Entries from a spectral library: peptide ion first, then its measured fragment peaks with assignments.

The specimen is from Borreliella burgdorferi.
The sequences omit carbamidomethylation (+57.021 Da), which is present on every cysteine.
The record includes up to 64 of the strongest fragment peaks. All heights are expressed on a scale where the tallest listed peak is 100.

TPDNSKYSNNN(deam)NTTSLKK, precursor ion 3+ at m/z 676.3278
129.103/100 [y1-18] 130.087/13 [y1-17] 136.076/44 [immonium Y] 147.113/21 [y1] 171.113/34 [a2] 181.098/10 [b2-18] 185.056/8 185.093/14 [internal-PD-28] 198.124/10 199.108/16 [b2]
202.083/10 [internal-NS] 213.088/15 [internal-PD] 216.099/7 [internal-NT] 230.077/9 [internal-DN] 242.188/10 [internal-LK] 275.209/28 [y2] 285.120/8 296.124/7 [b3-18] 298.116/13 314.136/7 [b3]
327.134/8 [internal-PDN] 364.164/8 385.208/8 388.293/7 [y3] 392.158/10 396.152/8 399.164/8 428.179/13 [b4] 451.195/10 475.326/20 [y4]
479.191/7 [internal-YSNN] 506.205/7 513.207/17 514.188/10 576.373/21 [y5] 590.258/8 623.223/9 631.247/12 636.974/15 641.235/13
642.646/17 [y17^3+] 643.306/9 [b6] 648.275/29 649.263/7 658.261/41 659.245/33 705.322/7 [internal-PDNSKY] 791.464/54 [y7] 843.458/12 857.924/13
888.482/11 [y8-18] 889.469/7 [y8-17] 906.413/7 906.495/25 [y8] 914.941/20 [y16^2+] 1003.509/7 [y9-17] 1020.536/19 [y9] 1134.573/9 [y10] 1203.584/7 1204.584/7 [y11-17]
1221.613/17 [y11] 1384.674/16 [y12] 1576.665/8 1844.436/7
Conf.: 0.95